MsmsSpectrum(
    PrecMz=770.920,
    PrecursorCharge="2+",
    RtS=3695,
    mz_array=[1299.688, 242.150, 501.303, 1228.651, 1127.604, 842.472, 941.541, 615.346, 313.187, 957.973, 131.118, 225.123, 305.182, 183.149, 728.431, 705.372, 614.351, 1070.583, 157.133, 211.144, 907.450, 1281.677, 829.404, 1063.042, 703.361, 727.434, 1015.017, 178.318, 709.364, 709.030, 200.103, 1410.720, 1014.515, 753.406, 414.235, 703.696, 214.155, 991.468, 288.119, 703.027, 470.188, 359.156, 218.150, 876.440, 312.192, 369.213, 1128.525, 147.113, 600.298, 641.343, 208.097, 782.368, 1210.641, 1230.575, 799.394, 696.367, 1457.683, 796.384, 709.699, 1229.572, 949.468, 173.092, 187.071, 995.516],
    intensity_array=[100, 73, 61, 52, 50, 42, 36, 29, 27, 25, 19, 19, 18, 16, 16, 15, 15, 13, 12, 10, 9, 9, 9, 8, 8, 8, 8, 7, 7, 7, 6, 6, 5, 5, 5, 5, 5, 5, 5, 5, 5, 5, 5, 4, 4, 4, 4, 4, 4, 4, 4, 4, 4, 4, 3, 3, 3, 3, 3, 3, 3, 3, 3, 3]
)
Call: IQATGEVNLNPVSAK
Match confidence: uncertain
Alternative assignments: LQATGEVNLNPVSAK - uncertain
The I/L forms fit the peaks equally well.
Neutral mass: 1539.825 Da
Fragment assignments, assuming the first: 147.113 y1; 173.092 internal AT; 187.071 internal GE; 200.103 internal QA; 214.155 a2; 218.150 y2; 225.123 b2-NH3; 242.150 b2; 288.119 internal TGE; 305.182 y3; 313.187 b3; 359.156 internal ATGE; 414.235 b4; 501.303 y5; 600.298 b6; 615.346 y6; 641.343 y13-H2O++; 705.372 y14-H2O++; 728.431 y7; 796.384 b8-NH3; 842.472 y8; 941.541 y9; 1070.583 y10; 1127.604 y11; 1210.641 y12-H2O; 1228.651 y12; 1281.677 y13-H2O; 1299.688 y13; 1410.720 y14-NH3

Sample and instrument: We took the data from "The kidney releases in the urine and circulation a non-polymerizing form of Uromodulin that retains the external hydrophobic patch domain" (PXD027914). The sample: organism: Homo sapiens; method: Orbitrap Fusion Lumos, trypsin digest, EThcD. The protein sample was treated with trypsin for digestion. Fragmentation was done with HCD.